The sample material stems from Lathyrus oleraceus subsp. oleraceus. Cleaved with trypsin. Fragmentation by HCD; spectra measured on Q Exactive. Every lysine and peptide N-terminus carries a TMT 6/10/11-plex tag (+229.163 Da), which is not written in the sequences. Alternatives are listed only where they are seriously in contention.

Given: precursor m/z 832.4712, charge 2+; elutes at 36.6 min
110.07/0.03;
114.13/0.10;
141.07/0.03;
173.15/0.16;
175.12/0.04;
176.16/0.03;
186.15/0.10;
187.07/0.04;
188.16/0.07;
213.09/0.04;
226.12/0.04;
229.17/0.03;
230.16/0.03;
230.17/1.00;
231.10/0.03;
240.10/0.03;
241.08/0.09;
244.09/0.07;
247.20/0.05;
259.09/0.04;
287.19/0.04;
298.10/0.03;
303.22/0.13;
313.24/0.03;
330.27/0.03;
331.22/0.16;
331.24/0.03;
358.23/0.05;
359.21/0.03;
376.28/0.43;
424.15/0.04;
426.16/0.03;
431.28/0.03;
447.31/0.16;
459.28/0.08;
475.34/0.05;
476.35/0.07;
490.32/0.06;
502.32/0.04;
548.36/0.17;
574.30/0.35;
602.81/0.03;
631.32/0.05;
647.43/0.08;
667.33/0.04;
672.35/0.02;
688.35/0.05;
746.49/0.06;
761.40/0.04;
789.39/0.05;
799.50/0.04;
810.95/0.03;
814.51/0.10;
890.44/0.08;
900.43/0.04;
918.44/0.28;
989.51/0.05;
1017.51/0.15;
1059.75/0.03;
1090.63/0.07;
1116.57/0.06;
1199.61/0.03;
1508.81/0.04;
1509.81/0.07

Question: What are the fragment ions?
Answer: {"y1": 376.28, "y2": 447.31, "y3": 548.36, "y4": 647.43, "y5": 746.49, "y9": 1090.63, "b1": 331.22, "b2": 459.28, "b3": 574.30, "b4": 631.32, "b5": 688.35, "b6": 789.39, "b7": 918.44, "b8": 1017.51, "b9": 1116.57, "b7-H2O": 900.43, "b10-H2O": 1199.61, "a1": 303.22, "a2": 431.28, "a6": 761.40, "a7": 890.44, "a8": 989.51, "int. TE-H2O": 213.09, "int. TE": 231.10, "int. QD": 244.09, "tag ion": 230.17}

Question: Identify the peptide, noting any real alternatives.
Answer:
1) TQDGGTEVVTAK	confident